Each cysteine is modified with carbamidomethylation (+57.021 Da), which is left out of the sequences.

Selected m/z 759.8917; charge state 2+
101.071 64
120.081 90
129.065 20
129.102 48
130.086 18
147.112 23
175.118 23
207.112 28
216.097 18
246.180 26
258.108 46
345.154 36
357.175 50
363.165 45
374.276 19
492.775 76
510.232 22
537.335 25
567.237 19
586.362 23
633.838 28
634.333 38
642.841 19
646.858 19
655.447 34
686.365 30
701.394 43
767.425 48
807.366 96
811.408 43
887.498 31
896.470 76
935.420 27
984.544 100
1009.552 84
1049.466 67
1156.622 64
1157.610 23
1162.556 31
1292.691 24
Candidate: FSQFLETEYKVK, probability 0.99
Chemical formula: C72H107N15O21 | Calculated monoisotopic mass: 1517.7766 Da | Protein: Glycogen phosphorylase, liver form (PYGL, P06737) | Species: Homo sapiens | Order taken from the database: T7-E8
Assignments: Imm-F 120.081; y8 1009.552; y7 896.470; y9 1156.622; Imm-Q 101.071; y6 767.425; y1-H2O 129.102; b3 363.165; y10-NH3++ 634.333; b3-H2O 345.154; y11++ 686.365; y10-H2O++ 633.838; a2 207.112; y2 246.180; y4 537.335; y1 147.112; b4 510.232; y3 374.276; y10++ 642.841; internal SQ 216.097; y1-NH3 130.086

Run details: organism=Homo sapiens. Recorded for this sample: clinical group: acute myeloid leukemia; method: Q Exactive LC-MS/MS. Protease for the digest: trypsin. Fragmentation mode: HCD.